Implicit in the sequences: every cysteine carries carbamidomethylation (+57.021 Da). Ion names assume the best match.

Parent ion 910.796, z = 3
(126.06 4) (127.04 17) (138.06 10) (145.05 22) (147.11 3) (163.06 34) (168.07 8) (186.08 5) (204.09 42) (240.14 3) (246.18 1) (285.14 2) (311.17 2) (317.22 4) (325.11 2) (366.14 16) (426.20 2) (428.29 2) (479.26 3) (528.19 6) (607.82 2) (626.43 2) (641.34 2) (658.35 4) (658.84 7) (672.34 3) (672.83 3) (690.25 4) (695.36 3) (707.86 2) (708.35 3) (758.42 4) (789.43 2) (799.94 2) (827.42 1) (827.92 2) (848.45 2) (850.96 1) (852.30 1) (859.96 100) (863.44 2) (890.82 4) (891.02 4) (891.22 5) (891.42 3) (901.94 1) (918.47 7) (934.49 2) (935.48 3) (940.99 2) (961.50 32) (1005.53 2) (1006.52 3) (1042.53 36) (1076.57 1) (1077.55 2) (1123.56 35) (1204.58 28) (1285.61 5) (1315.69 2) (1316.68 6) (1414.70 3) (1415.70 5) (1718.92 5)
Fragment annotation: 147.11 [y1]; 240.14 [b3]; 246.18 [y2]; 317.22 [y3]; 479.26 [b6]; 658.84 [y14++]; 789.43 [b10]; 848.45 [y8]; 918.47 [b11]; 935.48 [y9]; 1006.52 [y10]; 1042.53 [y22++]; 1077.55 [y11]; 1316.68 [y14]; 1414.70 [b16]; 1415.70 [b16 isotope]
Call: APAPAAPAAAEPQAEAPAAAASSEQ[Deamidated]SVAVK - leaning
Observed mass: 2729.366 Da

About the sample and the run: Experimental condition: organism: Mus musculus; material: brain; treatment: sialidase. Digestion of the proteins employed trypsin. MS instrument: Orbitrap Fusion Lumos | fragmentation: HCD.